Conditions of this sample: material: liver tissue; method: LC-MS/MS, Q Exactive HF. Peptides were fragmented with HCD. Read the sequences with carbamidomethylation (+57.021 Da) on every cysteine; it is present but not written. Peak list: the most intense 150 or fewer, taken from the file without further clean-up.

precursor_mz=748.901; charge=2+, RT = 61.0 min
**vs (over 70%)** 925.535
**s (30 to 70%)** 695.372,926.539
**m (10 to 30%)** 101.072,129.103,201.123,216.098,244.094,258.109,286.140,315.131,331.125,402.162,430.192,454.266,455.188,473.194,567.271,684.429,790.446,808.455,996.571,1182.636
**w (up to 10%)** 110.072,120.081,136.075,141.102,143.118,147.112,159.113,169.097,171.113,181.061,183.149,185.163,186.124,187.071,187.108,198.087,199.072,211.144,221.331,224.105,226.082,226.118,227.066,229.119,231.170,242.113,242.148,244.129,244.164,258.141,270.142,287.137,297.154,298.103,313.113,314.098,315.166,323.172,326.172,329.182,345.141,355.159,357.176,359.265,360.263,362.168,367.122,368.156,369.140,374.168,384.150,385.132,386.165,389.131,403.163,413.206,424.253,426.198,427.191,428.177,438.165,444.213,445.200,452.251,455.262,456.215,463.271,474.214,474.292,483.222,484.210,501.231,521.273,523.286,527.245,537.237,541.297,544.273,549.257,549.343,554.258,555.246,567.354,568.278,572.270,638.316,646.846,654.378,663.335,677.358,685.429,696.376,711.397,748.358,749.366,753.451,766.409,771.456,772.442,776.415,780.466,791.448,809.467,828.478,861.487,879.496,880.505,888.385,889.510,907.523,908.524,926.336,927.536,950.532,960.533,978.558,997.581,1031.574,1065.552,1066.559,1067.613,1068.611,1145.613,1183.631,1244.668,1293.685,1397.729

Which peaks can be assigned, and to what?
231.170 y2, 359.265 y3, 474.292 y4, 684.429 y6, 771.456 y7, 828.478 y8, 925.535 y9, 463.271 y9²⁺, 996.571 y10, 1067.613 y11, 1182.636 y12, 1397.729 y14, 187.108 b2, 315.166 b3, 430.192 b4, 501.231 b5, 572.270 b6, 753.451 y7-H2O, 907.523 y9-H2O, 454.266 y9-H2O²⁺, 978.558 y10-H2O, 646.846 y13-H2O²⁺, 169.097 b2-H2O, 297.154 b3-H2O, 483.222 b5-H2O, 554.258 b6-H2O, 555.246 b6-NH3, 159.113 a2, 544.273 a6, 224.105 int. PGS-H2O, 226.118 int. APG, 242.113 int. PGS, 258.109 int. DAA, 313.113 int. SQD-H2O, 315.131 int. QDA, 326.172 int. PLD, 331.125 int. SQD, 355.159 int. DAAP, 386.165 int. QDAA, 402.162 int. SQDA, 413.206 int. SPLD, 452.251 int. PGSPL, 101.072 immonium Q, 403.163 int. SQDA isotope, 685.429 y6 isotope, 908.524 y9-H2O isotope, 926.539 y9 isotope, 927.536 y9 2nd isotope, 997.581 y10 isotope, 1068.611 y11 isotope, 1183.631 y12 isotope

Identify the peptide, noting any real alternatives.
VSQDAAPGSPLDKLV
How sure: 99%

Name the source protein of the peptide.
Hydroxymethylglutaryl-CoA synthase, mitochondrial (HMGCS2, P54868), residues 425 to 439.

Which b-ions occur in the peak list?
b2, b3, b4, b5 and b6.